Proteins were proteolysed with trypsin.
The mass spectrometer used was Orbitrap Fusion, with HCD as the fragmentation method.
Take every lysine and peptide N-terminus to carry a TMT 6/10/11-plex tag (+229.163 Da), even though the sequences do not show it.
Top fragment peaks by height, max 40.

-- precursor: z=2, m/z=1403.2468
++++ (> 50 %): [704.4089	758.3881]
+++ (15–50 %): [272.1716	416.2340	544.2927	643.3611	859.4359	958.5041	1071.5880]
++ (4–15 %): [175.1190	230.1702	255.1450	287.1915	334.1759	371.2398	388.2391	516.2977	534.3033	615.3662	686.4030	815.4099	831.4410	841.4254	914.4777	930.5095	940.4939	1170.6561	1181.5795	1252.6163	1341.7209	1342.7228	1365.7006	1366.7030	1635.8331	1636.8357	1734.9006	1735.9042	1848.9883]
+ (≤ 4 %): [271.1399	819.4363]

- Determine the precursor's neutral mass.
  First m/z − 1.00728, then × 2: 2804.479 Da.

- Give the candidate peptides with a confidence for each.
    GEQVDTVIVGNVIASSSTDGIYVPR	secure

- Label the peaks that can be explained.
    704.4089 y6
  758.3881 b5
  958.5041 b7
  859.4359 b6
  544.2927 b3
  1071.5880 b8
  416.2340 b2
  272.1716 y2
  643.3611 b4
  230.1702 cleaved tag
  255.1450 y2-NH3
  516.2977 a3
  930.5095 a7
  615.3662 a4
  1636.8357 y16 iso1
  1170.6561 b9
  388.2391 a2
  1635.8331 y16
  841.4254 b6-H2O
  940.4939 b7-H2O
  1735.9042 y17 iso1
  1252.6163 y12
  831.4410 a6
  287.1915 b1
  334.1759 internal-GIY
  1734.9006 y17
  175.1190 y1
  1181.5795 y11
  1342.7228 b11 iso1
  534.3033 y4
  1366.7030 y13 iso1
  1341.7209 b11
  371.2398 y3
  1365.7006 y13
  271.1399 internal-VGN
  819.4363 y7

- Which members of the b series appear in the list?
  b1, b2, b3, b4, b5, b6, b7, b8, b9 and b11.

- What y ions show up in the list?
  y1, y2, y3, y4, y6, y7, y11, y12, y13, y16 and y17.